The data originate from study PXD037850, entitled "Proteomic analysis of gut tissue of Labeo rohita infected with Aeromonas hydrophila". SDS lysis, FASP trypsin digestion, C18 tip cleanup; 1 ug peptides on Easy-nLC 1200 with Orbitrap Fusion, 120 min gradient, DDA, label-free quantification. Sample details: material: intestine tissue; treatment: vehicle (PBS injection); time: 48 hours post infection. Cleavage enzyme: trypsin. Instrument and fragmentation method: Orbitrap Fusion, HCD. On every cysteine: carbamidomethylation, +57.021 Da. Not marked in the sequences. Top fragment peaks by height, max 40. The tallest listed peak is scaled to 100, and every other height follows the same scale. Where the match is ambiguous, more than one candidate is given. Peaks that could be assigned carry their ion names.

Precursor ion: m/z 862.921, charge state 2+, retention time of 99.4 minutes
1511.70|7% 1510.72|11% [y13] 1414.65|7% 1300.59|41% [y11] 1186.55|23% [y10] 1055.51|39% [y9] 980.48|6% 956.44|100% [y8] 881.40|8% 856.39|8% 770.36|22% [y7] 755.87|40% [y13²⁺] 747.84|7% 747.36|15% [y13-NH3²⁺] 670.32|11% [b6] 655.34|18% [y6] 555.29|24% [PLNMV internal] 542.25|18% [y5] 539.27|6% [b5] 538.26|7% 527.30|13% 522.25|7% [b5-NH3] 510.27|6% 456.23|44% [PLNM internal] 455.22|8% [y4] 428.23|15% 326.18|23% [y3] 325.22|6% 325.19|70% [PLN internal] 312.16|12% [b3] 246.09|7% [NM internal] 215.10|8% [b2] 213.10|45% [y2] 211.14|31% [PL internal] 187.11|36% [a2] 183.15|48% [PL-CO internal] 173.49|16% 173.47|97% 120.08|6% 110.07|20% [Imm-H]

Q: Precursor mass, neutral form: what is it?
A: 1723.827 Da, where the mass equals 2 times (m/z − 1.00728).

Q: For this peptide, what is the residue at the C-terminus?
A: Glycine (G).

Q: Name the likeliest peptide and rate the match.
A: DVPLNMVWDISELHG
How sure: 0.99

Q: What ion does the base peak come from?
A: m/z 956.44 is identified as y8, representing the last 8 residues (WDISELHG), charge 1+.

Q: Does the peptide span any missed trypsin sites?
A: The peptide contains none.